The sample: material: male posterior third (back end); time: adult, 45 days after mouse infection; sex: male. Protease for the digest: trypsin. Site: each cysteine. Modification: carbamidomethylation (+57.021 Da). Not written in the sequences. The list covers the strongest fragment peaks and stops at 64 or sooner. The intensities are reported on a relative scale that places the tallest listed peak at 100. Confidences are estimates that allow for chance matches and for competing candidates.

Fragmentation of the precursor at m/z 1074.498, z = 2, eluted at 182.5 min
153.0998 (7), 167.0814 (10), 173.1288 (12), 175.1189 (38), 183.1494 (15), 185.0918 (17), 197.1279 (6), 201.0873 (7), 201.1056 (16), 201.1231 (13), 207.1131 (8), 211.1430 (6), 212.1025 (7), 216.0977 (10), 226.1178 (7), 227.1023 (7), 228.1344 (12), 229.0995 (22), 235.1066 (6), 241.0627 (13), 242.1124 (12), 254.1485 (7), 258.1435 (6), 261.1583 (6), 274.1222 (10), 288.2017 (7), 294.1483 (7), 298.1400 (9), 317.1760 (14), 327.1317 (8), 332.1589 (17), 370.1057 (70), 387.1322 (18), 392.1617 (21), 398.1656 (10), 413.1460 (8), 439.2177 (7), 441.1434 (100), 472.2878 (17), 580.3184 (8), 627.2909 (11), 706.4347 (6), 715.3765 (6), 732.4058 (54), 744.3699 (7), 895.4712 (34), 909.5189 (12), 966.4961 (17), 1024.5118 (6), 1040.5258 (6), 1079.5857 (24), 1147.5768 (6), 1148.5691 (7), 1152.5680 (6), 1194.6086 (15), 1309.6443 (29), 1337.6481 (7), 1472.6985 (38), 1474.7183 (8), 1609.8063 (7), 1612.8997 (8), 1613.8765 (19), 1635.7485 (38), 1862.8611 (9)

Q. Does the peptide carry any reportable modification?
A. No modifications to list.

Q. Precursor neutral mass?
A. 2146.981 Da, i.e. (m/z − 1.00728) × 2.

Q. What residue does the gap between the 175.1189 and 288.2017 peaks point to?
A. The interval measures 113.0828 and matches leucine or isoleucine (L/I), residue mass 113.0841.

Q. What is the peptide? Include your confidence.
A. NGIPMYYDDLAYPYPSIR
Estimated probability: 0.90
Also possible: nothing close

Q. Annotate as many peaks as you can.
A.
175.1189	y1
288.2017	y2
332.1589	internal AYP
392.1617	internal PMY
472.2878	y4
715.3765	y6-NH3
732.4058	y6
895.4712	y7
966.4961	y8
1079.5857	y9
1194.6086	y10
1309.6443	y11
1472.6985	y12
1635.7485	y13

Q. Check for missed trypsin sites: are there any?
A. None present.

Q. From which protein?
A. Cytochrome-c oxidase (G4VS06), residues 52 to 69.